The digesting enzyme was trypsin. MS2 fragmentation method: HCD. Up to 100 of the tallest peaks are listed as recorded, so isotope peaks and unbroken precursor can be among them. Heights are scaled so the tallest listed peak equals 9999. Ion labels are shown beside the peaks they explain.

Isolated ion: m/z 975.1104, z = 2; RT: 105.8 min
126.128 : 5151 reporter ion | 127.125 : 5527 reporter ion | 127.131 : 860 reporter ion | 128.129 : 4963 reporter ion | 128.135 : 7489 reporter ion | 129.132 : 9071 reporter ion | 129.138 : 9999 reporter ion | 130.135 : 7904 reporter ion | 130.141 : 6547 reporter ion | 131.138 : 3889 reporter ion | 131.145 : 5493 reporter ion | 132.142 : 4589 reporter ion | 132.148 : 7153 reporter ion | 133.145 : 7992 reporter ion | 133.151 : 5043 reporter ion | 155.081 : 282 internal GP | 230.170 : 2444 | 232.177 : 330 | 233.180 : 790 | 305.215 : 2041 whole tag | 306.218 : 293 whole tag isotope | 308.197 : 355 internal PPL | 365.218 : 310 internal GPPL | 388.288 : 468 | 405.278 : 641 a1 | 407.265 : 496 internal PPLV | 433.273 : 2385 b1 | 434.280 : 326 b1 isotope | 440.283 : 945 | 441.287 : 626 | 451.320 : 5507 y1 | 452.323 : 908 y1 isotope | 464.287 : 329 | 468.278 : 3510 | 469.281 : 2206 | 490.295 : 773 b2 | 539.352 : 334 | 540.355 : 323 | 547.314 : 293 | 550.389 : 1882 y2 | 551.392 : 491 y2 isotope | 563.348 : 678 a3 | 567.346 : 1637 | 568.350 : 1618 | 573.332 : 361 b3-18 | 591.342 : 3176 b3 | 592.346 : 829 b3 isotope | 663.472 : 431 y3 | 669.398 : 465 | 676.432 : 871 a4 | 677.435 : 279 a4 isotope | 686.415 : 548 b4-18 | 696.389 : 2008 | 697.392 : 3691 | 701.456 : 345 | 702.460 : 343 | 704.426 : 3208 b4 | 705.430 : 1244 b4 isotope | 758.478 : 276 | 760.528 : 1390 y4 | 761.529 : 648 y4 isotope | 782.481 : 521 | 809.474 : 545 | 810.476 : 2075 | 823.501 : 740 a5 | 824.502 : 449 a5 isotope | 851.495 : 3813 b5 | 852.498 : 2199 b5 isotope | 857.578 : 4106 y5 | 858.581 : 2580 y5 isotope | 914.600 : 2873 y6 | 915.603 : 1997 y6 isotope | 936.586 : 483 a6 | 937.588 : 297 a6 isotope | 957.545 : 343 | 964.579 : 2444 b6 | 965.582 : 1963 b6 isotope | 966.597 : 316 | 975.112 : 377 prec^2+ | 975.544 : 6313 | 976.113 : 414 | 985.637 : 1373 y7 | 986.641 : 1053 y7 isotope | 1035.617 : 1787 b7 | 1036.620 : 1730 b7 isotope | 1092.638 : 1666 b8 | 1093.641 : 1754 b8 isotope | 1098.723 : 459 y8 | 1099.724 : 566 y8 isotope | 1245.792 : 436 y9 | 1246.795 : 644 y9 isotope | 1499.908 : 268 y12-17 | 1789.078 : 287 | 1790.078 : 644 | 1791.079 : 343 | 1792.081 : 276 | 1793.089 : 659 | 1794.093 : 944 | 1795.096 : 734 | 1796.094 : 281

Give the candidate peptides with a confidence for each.
[TMTpro]-QGTIFLAGPPLVK[TMTpro] (prob. 0.99)

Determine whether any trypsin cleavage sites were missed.
Missed cleavages: none.

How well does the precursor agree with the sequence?
The calculated m/z comes out at 975.1076, for an error of +2.9 ppm.

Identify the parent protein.
Methylcrotonoyl-CoA carboxylase beta chain, mitochondrial (MCCC2, Q9HCC0, Homo sapiens), residues 236 to 248.